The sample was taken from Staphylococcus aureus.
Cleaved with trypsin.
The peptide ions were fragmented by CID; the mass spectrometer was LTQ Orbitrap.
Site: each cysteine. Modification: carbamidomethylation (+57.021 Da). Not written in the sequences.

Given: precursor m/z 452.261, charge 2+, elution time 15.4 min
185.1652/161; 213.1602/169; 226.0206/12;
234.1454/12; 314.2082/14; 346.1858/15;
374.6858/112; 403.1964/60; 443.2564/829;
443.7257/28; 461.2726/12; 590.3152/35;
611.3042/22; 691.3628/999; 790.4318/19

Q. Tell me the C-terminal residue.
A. Residue: lysine (K).

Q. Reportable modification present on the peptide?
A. No.

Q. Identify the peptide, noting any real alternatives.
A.
* LVTENISK | 99%

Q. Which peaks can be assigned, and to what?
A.
a2	185.1652
b2	213.1602
y2	234.1454
b3	314.2082
y6²⁺	346.1858
y4	461.2726
y5	590.3152
y6	691.3628
y7	790.4318

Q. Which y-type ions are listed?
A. y2, y4, y5, y6 and y7.